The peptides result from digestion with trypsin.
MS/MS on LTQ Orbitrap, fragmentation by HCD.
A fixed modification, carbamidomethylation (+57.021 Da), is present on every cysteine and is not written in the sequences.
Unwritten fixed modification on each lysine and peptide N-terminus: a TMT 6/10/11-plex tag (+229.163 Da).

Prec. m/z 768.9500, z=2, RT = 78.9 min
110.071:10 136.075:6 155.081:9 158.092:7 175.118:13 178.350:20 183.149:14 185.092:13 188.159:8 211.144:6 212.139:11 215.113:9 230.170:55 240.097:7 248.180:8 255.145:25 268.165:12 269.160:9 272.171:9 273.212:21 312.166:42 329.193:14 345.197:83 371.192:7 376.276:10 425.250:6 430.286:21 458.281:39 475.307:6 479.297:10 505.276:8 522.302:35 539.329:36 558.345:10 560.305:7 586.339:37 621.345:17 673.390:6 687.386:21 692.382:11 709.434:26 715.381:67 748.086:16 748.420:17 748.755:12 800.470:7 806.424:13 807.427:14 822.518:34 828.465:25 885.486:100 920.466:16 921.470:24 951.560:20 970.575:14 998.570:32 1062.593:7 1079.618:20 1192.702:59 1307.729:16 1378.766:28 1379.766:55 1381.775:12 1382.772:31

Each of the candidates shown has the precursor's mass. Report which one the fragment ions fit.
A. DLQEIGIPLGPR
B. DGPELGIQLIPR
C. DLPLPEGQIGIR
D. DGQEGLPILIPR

Which one? A, DLQEIGIPLGPR. b and y ions matched to peaks: 16 for A, 4 for B, 5 for C and 4 for D.

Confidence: 0.99
Marked peaks: 155.08 -> GP internal, 158.09 -> y1-NH3, 175.12 -> y1, 183.15 -> IP-CO internal, 211.14 -> IP internal, 230.17 -> intact tag, 255.15 -> y2-NH3, 268.17 -> GIP internal, 272.17 -> y2, 312.17 -> y3-NH3, 329.19 -> y3, 345.20 -> b1, 371.19 -> LQE internal, 425.25 -> y4-NH3, 430.29 -> a2, 458.28 -> b2, 522.30 -> y5-NH3, 539.33 -> y5, 558.35 -> a3, 586.34 -> b3, 687.39 -> a4, 709.43 -> y7, 715.38 -> b4, 800.47 -> a5, 822.52 -> y8, 828.47 -> b5, 885.49 -> b6, 951.56 -> y9, 970.58 -> a7, 998.57 -> b7, 1062.59 -> y10-NH3, 1079.62 -> y10, 1192.70 -> y11